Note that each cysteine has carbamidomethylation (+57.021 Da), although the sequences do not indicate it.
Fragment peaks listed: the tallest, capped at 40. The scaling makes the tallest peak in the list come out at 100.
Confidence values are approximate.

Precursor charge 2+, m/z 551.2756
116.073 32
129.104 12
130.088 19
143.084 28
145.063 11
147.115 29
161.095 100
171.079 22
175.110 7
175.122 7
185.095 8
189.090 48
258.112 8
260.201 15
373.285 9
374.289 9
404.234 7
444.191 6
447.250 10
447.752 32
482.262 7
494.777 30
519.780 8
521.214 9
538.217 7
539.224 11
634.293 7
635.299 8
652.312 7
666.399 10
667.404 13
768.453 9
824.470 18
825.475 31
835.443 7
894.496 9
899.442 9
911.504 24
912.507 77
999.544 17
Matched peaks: y1 = 175.12 | y7 = 899.44 | b2-H2O = 185.10 | a2 = 175.11
First choice: TTEFM(ox)SLTR
Reliability: very low, 35%
Measured neutral mass: 1100.537 Da

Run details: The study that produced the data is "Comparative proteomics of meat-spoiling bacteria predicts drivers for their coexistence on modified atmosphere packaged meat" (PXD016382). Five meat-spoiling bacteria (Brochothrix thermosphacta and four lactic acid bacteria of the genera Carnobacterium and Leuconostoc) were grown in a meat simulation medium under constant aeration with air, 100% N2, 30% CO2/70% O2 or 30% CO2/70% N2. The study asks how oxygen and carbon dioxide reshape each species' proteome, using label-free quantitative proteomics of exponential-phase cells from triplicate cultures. Conditions of this sample: material: bacterial cells; medium: meat simulation medium; time: exponential growth phase. Digestion protease: trypsin. These are HCD spectra acquired on Q Exactive HF-X.